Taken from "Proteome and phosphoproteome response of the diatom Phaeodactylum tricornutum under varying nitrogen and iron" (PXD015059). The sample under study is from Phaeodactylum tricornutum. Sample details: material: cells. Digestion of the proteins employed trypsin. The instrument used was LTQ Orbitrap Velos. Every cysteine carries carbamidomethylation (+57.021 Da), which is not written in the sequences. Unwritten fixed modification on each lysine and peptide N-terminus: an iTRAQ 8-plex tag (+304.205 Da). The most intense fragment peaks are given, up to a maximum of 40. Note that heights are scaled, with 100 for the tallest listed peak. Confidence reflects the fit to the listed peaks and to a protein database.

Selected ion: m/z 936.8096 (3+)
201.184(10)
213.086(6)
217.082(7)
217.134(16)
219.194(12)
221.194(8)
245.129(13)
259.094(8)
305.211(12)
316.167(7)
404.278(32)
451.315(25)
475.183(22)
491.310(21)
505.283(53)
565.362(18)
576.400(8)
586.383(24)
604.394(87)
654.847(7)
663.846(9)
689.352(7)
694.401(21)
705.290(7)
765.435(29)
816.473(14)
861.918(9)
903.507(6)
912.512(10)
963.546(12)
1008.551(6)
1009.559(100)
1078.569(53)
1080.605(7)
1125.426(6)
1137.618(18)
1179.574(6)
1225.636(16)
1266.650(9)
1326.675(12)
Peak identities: y1 at 451.315, y2 at 565.362, y3 at 694.401, y4 at 765.435, y5 at 912.512, y6 at 1009.559, y6 2+ at 505.283, y7 at 1080.605, y8 at 1137.618, y9 at 1266.650, b1 at 404.278, b2 at 491.310, b3 at 604.394, b5 at 816.473, b6 at 963.546, b7 at 1078.569, b8 at 1225.636, b9 at 1326.675, y10-H2O 2+ at 689.352, b3-H2O at 586.383, a3 at 576.400, internal-PD at 213.086, internal-SE at 217.082, internal-PF-CO at 217.134, internal-PF at 245.129, internal-EE at 259.094, internal-APF at 316.167, internal-PDFD at 475.183, intact tag at 305.211
Matches:
  VSIPDFDFTSEEGAPFAENK [secure, 99%]
PTMs: only the fixed ones | Theoretical neutral mass: 2807.4115 Da | Mass error: -1.6 ppm | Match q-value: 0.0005 | Protein match: tRNA-binding domain-containing protein (PTTT1_LOCUS34725, A0A8J9TS13) | Protein's organism: Phaeodactylum tricornutum | Observed mass: 2807.407 Da | Residues the ladder does not order: P4-D5, S10-E11